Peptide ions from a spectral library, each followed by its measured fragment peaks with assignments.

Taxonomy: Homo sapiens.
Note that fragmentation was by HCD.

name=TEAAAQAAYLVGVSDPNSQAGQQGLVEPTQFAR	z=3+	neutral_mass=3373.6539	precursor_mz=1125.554
#         M/Z       Abundance Annotation
1         254.150   32
2         256.413   32
3         258.108   38
4         258.203   32
5         299.170   42        internal QGL
6         302.133   62        b3
7         309.462   35
8         341.146   45
9         355.159   373       b4-H2O
10        373.173   50        b4
11        393.224   155       y3
12        395.205   61
13        413.210   50
14        426.197   69        b5-H2O
15        427.197   143
16        444.205   44        b5
17        486.200   36
18        517.273   53
19        521.279   53        y4
20        572.270   54        b6
21        576.268   44
22        625.291   87        b7-H2O
23        643.302   87        b7
24        669.318   42
25        696.332   139       b8-H2O
26        703.351   47
27        714.339   63        b8
28        719.380   1000      y6
29        758.852   58
30        798.346   46
31        830.387   61
32        831.402   54        y7-NH3
33        848.424   713       y7
34        859.387   55        b9-H2O
35        877.407   187       b9
36        885.368   50
37        903.441   72
38        947.489   360       y8
39        964.450   66
40        972.467   70        b10-H2O
41        990.487   79        b10
42        1040.592  54
43        1053.488  58
44        1060.569  86        y9
45        1079.982  58
46        1080.534  62
47        1117.600  553       y10
48        1118.587  209
49        1169.523  72
50        1245.652  246       b13
51        1282.586  68
52        1293.614  61
53        1391.699  245
54        1430.730  431       y13
55        1456.695  54
56        1501.755  297       y14
57        1516.701  76
58        1591.737  157
59        1831.913  45
60        1928.939  68
61        2020.453  45
62        3388.692  49
63        3390.006  46
Estimated confidence: high, 99%